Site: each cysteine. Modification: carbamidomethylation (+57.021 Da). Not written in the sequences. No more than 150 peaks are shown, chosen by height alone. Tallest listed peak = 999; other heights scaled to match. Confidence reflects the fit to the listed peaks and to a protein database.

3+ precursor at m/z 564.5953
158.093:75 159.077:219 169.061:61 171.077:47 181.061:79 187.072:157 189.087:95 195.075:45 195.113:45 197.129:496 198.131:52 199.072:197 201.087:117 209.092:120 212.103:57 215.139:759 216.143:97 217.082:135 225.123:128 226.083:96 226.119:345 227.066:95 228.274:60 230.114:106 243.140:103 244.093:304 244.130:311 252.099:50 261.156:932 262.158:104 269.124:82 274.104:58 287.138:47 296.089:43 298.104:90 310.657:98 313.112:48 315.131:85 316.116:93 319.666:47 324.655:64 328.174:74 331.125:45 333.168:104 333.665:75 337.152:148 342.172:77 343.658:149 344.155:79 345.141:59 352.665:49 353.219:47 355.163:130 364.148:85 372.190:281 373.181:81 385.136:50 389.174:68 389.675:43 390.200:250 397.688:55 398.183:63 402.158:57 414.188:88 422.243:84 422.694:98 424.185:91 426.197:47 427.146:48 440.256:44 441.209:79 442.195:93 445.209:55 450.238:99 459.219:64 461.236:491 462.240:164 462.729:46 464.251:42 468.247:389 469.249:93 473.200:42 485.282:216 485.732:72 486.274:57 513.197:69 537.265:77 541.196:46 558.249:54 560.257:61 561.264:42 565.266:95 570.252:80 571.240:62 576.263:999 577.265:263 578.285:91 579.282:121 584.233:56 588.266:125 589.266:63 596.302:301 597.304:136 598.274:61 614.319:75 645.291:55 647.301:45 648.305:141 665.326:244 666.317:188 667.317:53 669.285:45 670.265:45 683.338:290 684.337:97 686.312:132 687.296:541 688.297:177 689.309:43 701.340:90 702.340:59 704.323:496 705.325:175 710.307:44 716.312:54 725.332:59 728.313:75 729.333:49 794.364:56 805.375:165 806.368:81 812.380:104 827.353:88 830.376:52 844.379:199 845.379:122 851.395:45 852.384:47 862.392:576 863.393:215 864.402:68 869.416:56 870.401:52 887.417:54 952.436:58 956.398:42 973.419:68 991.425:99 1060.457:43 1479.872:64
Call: EIKDQSEGTQDAENK (99%)
Precursor error: -0.3 ppm | Protein: Heat shock protein 20.8 (Hsp20.8A, Q9GN07) | Measured neutral mass: 1690.764 Da | Order not fixed by the main ion series: E1-I2, K3-Q5, N14-K15
Annotation: 159.077 int. GT, 169.061 int. EG-H2O, 187.072 int. EG, 189.087 int. SE-CO, 199.072 int. SE-H2O, 201.087 int. AE, 212.103 int. TQ-H2O, 215.139 a2, 216.143 a2 isotope, 217.082 int. SE, 225.123 b2-H2O, 230.114 int. TQ, 244.093 int. DQ, 244.130 y2-NH3, 261.156 y2, 262.158 y2 isotope, 269.124 int. GTQ-H2O, 274.104 int. SEG, 287.138 int. GTQ, 298.104 int. DAE-H2O, 315.131 int. QDA, 316.116 int. DAE, 331.125 int. DQS, 342.172 b6-H2O^2+, 343.658 y6-H2O^2+, 344.155 y6-NH3^2+, 345.141 int. QSE, 352.665 y6^2+, 353.219 b3-H2O, 372.190 y3-H2O, 390.200 y3, 422.694 y8-H2O^2+, 459.219 int. KDQS, 461.236 y4, 462.240 y4 isotope, 468.247 b4-H2O, 469.249 b4-H2O isotope, 485.732 b9-H2O^2+, 558.249 y5-H2O, 576.263 y5, 577.265 y5 isotope, 596.302 b5-H2O, 597.304 b5-H2O isotope, 614.319 b5, 683.338 b6-H2O, 684.337 b6-H2O isotope, 686.312 y6-H2O, 687.296 y6-NH3, 688.297 y6-NH3 isotope, 701.340 b6, 702.340 b6 isotope, 704.323 y6, 705.325 y6 isotope, 716.312 b13^2+, 725.332 y13^2+, 805.375 y7, 812.380 b7-H2O, 830.376 b7, 844.379 y8-H2O, 845.379 y8-H2O isotope, 862.392 y8, 863.393 y8 isotope, 864.402 y8 2nd isotope, 869.416 b8-H2O, 870.401 b8-NH3, 887.417 b8, 973.419 y9-H2O, 991.425 y9, 1060.457 y10-H2O

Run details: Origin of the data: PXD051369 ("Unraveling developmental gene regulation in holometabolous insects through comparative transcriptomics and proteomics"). Origin (species): Bombyx mori. Digestion enzyme: trypsin. MS/MS on Orbitrap Exploris 480, fragmentation by HCD.